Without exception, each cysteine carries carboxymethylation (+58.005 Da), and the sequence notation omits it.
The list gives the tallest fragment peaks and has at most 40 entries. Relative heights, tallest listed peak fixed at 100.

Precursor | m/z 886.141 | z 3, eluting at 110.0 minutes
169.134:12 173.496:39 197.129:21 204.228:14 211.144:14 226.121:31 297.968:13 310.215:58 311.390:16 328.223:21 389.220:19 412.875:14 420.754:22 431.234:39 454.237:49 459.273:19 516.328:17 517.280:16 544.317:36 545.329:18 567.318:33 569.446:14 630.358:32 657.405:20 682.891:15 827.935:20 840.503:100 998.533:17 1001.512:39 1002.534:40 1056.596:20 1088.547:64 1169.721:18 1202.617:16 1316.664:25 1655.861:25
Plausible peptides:
1. LTLMPVYALPQLDLSCPLLQQNK [fairly confident, 90%]
Mods: only the fixed ones | Chemical formula: C120H198N28O35S2 | Bond coverage: 10 of 22 | Organism: Mus musculus | Neutral mass: 2655.401 Da | Residues the ladder does not order: L1-L3, P5-L9, P10-L12, D13-L14, P17-L18, Q21-K23
Explained peaks: 389.220: y3 +QNK; 517.280: y4 +Q; 630.358: y5 +L; 840.503: y7 +PL; 420.754: y7^2; 1001.512: y8 +C; 1088.547: y9 +S; 1316.664: y11 +DL; 827.935: y14^2 +PQL; 328.223: b3 +LTL; 459.273: b4 +M; 197.129: b2-18; 310.215: b3-18; 211.144: internal-LP; 226.121: internal-PQ; 431.234: internal-PVYA; 454.237: internal-PQLD; 544.317: internal-PVYAL; 567.318: internal-PQLDL

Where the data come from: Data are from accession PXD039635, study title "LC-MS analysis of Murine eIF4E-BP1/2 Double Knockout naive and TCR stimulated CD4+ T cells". The sample comes from Mus musculus. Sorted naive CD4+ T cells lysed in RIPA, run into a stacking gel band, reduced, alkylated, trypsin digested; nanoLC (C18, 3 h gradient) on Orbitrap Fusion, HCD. The sample: material: CD4+ T cells. The protease used was trypsin. The measurements were made on Orbitrap Fusion.